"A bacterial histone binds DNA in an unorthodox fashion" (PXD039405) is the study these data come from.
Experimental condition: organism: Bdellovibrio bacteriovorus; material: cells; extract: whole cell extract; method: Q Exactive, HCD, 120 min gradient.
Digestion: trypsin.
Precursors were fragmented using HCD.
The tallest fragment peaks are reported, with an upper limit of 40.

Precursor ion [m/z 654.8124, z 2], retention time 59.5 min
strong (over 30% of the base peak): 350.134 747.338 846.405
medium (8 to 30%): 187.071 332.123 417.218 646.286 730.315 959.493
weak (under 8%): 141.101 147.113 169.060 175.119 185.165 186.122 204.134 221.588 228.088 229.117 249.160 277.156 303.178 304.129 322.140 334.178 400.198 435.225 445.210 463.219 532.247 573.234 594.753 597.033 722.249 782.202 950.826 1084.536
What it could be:
1) EGYLVTNDNQR (very high, 99%)
Formula: C54H85N17O21; Error: -0.3 ppm; Backbone bonds with an ion: 9 of 10; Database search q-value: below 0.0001; Neutral mass: 1307.610 Da; Residues the ladder does not order: E1-G2
Fragment annotation:
y6 747.338
y7 846.405
b3 350.134
y3 417.218
y8 959.493
y5 646.286
b2 187.071
b3-H2O 332.123
y6-NH3 730.315
b4 463.219
y4 532.247
a4 435.225
int. YL-CO 249.160
int. YL 277.156
b4-H2O 445.210
int. GYL 334.178
y1 175.119
a3 322.140
b2-H2O 169.060
y2 303.178